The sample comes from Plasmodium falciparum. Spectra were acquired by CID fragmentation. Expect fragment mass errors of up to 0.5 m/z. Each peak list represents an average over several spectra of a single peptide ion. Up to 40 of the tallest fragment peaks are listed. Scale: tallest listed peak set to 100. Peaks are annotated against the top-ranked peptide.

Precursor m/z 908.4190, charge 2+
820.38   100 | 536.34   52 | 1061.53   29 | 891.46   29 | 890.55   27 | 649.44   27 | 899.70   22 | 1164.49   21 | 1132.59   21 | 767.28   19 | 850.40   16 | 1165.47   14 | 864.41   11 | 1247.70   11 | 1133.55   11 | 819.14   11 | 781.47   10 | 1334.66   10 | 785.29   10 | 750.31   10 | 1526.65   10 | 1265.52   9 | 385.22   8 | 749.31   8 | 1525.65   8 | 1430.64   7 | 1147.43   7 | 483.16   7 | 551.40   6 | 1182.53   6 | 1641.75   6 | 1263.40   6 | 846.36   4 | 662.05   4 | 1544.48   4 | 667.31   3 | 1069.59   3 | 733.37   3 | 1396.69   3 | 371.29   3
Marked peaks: {"385.22": "b4-H3PO4", "483.16": "b4", "536.34": "y4", "649.44": "y5", "781.47": "y14++", "785.29": "b8-H3PO4", "820.38": "y7", "899.70": "p-H2O++", "1061.53": "y9", "1069.59": "b11-H3PO4", "1132.59": "y10", "1133.55": "y10 isotope", "1182.53": "b12-H3PO4", "1263.40": "b12-NH3", "1641.75": "b15"}
Candidate peptides:
1. SS(ph)IDSNAQLGNITM(ox)LR (toss-up)
2. S(ph)SIDSNAQLGNITM(ox)LR (toss-up)
Too few site-determining ions to place the modification firmly.